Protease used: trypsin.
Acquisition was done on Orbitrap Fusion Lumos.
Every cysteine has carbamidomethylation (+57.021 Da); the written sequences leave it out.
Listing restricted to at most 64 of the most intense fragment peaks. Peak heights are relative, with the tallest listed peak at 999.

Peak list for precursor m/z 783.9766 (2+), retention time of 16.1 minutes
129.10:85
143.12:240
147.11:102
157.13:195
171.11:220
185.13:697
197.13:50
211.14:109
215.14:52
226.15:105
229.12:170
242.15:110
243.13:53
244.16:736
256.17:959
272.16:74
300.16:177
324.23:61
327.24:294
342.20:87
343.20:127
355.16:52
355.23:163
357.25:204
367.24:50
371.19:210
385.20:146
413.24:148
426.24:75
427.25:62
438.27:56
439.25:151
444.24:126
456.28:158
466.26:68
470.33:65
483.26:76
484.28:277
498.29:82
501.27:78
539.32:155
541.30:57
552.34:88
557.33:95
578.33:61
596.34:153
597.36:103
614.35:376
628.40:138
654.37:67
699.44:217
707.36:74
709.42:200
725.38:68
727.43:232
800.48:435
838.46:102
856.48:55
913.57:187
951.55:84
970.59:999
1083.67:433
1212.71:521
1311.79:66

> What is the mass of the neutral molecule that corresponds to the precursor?
From (m/z − 1.00728) × 2 we get 1565.939 Da.

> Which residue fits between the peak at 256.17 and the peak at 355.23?
The distance between the peaks is 99.06, which fits the residue mass of valine (V), 99.07.

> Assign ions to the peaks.
147.11 y1; 244.16 y2; 357.25 y3; 470.33 y4; 628.40 y6; 699.44 y7; 800.48 y8; 913.57 y9; 970.59 y10; 1083.67 y11; 1212.71 y12; 1311.79 y13; 727.43 y15²⁺; 185.13 b2; 256.17 b3; 355.23 b4; 484.28 b5; 597.36 b6; 654.37 b7; 129.10 y1-H2O; 226.15 y2-H2O; 466.26 b5-H2O; 157.13 a2; 327.24 a4; 456.28 a5; 143.12 internal AV-CO; 171.11 internal AV; 197.13 internal LT-H2O; 211.14 internal LP; 215.14 internal LT; 229.12 internal VE; 242.15 internal AAV; 243.13 internal EL; 272.16 internal GLT; 300.16 internal AVE; 324.23 internal LLP; 342.20 internal VEL; 343.20 internal GLTA; 371.19 internal AAVE; 413.24 internal AVEL

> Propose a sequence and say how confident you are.
1. LAAVELGLTASALLPK: 0.99

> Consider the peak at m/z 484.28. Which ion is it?
mz=484.28; ion=b5; description=the first 5 residues (LAAVE), charge 1+

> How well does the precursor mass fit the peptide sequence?
The expected m/z is 783.9769, making the error -0.4 ppm.

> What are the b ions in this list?
b2, b3, b4, b5, b6 and b7.